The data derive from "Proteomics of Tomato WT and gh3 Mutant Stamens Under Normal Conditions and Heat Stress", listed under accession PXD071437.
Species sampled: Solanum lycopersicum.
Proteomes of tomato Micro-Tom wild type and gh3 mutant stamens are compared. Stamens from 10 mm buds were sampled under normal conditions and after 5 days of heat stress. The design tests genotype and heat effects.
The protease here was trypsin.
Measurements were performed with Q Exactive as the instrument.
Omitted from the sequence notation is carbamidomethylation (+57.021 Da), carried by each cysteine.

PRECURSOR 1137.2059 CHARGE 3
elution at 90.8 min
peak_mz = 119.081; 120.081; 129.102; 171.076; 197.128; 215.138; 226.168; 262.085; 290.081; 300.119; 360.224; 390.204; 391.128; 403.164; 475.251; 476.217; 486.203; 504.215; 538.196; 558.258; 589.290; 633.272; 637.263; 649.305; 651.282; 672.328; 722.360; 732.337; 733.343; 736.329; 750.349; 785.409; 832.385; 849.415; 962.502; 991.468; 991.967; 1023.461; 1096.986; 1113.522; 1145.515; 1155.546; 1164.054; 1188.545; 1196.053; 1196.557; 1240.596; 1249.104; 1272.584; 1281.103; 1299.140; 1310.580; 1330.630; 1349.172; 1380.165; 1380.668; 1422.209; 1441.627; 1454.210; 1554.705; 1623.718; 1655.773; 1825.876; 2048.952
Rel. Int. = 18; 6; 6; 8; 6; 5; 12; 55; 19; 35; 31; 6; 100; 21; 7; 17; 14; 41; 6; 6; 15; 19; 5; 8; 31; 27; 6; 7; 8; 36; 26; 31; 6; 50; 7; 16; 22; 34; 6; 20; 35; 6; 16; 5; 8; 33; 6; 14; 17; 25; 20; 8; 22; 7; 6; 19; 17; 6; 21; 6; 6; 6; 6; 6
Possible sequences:
1) TCEIFVVGITPFPSHTCCNNLIIM(+15.99)NDNVK (prob. 0.99)
Modified residues: oxidation on M24
Elemental formula: C147H233N39O46S4
Calculated mass: 3408.5975 Da
Matched intensity: 75%
Cleavages seen: 17 of 28
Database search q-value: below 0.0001
Source protein: Bifunctional inhibitor/plant lipid transfer protein/seed storage helical domain-containing protein (A0A3Q7HCI1)
Position in protein: 41-69
Stretches of unproven order: T1-C2, G8-I9, P13-T16, C17-L21, N27-K29
Peak labels:
391.128 → b3
262.085 → b2
849.415 → b7
504.215 → b4
736.329 → y6
1145.515 → y19(2+)
1023.461 → y17(2+)
360.224 → y3
785.409 → y7-CH4SO
651.282 → b5
672.328 → y6-CH4SO
750.349 → b6
1281.103 → b22(2+)
991.967 → y17-CH4SO(2+) iso1
1330.630 → y23(2+)
403.164 → internal CEI
1113.522 → y19-CH4SO(2+)
1380.668 → y24(2+) iso1
633.272 → b5-H2O
290.081 → internal CE
476.217 → a4
1272.584 → b22-NH3(2+)
1164.054 → y20-CH4SO(2+)
991.468 → y17-CH4SO(2+)
589.290 → y5
486.203 → b4-H2O
1196.053 → y20(2+)
962.502 → y8
475.251 → y4
732.337 → b6-H2O
390.204 → internal EIF
1380.165 → y24(2+)
1623.718 → y13
197.128 → internal IT-H2O
832.385 → y7-NH3
129.102 → y1-H2O
1096.986 → y18(2+)
120.081 → imm. F
215.138 → internal IT